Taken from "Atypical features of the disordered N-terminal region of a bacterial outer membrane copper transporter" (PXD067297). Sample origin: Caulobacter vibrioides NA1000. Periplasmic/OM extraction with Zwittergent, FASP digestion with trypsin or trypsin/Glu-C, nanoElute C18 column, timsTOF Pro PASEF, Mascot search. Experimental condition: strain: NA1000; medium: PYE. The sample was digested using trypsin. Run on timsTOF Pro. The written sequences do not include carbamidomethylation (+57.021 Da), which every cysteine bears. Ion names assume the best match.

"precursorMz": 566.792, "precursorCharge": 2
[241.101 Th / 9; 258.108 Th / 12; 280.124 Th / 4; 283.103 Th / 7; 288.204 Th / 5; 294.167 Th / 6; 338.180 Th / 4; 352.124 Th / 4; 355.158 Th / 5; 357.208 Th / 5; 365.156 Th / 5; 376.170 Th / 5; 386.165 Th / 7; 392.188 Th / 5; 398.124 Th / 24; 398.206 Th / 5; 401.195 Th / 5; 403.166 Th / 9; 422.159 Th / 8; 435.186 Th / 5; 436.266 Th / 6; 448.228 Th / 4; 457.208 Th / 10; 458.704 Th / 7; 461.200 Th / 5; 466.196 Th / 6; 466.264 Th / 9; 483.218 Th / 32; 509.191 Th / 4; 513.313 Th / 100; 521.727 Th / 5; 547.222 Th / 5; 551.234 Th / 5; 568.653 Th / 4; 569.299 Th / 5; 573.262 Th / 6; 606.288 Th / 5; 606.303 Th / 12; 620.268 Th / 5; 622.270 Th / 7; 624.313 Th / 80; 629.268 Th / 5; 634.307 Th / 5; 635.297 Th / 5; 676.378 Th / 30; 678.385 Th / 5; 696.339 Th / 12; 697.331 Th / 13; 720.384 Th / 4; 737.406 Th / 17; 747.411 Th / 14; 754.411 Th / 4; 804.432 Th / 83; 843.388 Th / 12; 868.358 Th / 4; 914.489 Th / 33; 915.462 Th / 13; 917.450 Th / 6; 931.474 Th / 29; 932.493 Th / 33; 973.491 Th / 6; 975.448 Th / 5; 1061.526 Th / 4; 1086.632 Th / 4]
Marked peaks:
- y2, 288.204
- b4, 386.165
- b5, 457.208
- y4, 513.313
- b6, 620.268
- y5, 676.378
- y6, 747.411
- y7, 804.432
- y8-NH3, 915.462
- y8, 932.493
- y9, 1061.526
Candidates: {"AEQGAYPQLR": "high"}
Modified residues: none
Share of listed intensity explained: 38%
Cleavages seen: 7 of 9
Source protein: EcsC family protein (CCNA_01786, A0A0H3CAB3)
Species: Caulobacter vibrioides
Observed mass: 1131.569 Da
Order not shown by the fragments: P7-Q8, L9-R10